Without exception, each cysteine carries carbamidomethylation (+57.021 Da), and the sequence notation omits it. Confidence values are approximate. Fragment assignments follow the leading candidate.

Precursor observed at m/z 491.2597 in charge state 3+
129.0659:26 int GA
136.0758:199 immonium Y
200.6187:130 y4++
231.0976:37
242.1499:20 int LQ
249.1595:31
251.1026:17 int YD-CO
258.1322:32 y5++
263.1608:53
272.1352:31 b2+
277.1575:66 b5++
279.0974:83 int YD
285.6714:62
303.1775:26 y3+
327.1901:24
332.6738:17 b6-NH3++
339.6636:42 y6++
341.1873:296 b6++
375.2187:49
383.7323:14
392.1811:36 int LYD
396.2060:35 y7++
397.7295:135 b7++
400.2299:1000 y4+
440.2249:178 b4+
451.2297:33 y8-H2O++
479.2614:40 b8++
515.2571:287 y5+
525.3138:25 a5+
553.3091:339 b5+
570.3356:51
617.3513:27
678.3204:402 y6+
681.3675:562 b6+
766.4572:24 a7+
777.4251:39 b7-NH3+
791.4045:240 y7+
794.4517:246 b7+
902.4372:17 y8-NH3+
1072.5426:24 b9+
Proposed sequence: DRPALQLYDPGAR [99%]
Modifications: none; Formula: C64H102N20O20; Monoisotopic mass: 1470.7579 Da; Mass error: -0.4 ppm; Share of listed intensity explained: 93%; Precursor neutral mass: 1470.757 Da; Order not shown by the fragments: D1-R2, P3-A4, G11-R13

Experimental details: Conditions of this sample: run type: standard. Fragmentation was carried out by HCD. Origin: chemical peptide synthesis.